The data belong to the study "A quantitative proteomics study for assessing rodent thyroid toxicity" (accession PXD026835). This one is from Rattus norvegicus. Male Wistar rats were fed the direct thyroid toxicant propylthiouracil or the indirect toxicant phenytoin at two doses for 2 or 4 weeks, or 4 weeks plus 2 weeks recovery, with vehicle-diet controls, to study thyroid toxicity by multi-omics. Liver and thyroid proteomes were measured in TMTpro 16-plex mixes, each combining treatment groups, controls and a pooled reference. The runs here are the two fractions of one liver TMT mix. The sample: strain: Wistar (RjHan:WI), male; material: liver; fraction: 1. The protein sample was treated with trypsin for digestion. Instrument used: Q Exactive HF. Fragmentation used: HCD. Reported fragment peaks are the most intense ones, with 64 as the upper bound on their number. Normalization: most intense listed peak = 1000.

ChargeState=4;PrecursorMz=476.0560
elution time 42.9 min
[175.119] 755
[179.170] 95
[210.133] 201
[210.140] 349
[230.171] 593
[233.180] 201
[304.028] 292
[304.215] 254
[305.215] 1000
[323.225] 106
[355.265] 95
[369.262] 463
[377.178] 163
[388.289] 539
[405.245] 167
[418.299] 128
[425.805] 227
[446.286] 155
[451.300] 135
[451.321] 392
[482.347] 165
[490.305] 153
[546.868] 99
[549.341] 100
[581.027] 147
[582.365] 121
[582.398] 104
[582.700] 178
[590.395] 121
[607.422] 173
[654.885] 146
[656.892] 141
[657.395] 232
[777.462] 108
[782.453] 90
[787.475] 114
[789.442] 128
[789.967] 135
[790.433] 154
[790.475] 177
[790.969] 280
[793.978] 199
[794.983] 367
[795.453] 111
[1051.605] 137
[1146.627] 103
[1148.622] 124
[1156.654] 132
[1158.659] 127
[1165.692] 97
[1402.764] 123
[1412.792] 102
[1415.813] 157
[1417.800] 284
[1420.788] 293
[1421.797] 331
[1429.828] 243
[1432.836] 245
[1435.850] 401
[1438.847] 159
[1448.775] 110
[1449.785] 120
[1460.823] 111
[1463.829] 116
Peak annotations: 305.215 (tag ion), 369.262 (b1++), 451.321 (y1), 304.215 (y2++), 425.805 (b2++), 607.422 (y2), 405.245 (y4++), 482.347 (b3++), 1051.605 (y6), 546.868 (b4++)
Peptide call: [TMTpro]-K[TMTpro]ILESDRK[TMTpro] [0.99]
Precursor mass error: +1.1 ppm
Explained intensity: 23%
Bond coverage: 6 of 7
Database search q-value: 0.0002
Source protein: Carbamoyl-phosphate synthase [ammonia], mitochondrial (Cps1, P07756)
Neutral mass: 1900.195 Da
Order not fixed by the main ion series: S5-D6